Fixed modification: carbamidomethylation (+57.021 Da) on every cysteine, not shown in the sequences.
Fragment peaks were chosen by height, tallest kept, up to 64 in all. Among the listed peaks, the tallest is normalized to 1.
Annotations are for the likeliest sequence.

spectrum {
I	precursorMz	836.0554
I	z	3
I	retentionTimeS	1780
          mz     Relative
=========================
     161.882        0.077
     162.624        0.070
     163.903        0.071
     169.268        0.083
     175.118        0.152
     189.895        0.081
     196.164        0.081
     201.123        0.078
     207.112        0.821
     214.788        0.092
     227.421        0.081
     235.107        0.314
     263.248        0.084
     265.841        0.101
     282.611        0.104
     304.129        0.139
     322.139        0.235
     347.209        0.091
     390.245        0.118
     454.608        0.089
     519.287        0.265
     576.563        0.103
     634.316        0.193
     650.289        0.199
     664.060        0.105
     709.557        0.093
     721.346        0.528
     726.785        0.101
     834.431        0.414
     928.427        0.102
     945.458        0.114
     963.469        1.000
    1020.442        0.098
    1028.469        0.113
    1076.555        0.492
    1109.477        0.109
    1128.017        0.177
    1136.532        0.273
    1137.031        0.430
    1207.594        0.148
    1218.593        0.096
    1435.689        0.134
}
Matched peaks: y1 = 175.12; internal-SL = 201.12; a2 = 207.11; b2 = 235.11; b3-H2O = 304.13; b3 = 322.14; y3 = 390.25; y4 = 519.29; y5 = 634.32; b11++ = 650.29; y6 = 721.35; y7 = 834.43; y8-H2O = 945.46; y8 = 963.47; y9 = 1076.56; y19-NH3++ = 1128.02; y19++ = 1136.53; y19++ iso1 = 1137.03; y10 = 1207.59; y12 = 1435.69
Plausible peptides: {"AYSLENQHQNNMIELSDESKR": "99%"}
Modifications: none
Formula: C103H164N32O39S
Intensity explained: 75%
Cleavages seen: 12 of 20
Organism: Flavobacterium johnsoniae

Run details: This one is from Flavobacterium johnsoniae UW101. Experimental condition: strain: UW101; extract: SDS-PAGE gel bands, trypsin digest. The protease here was trypsin. Spectrometer: Orbitrap Fusion Lumos.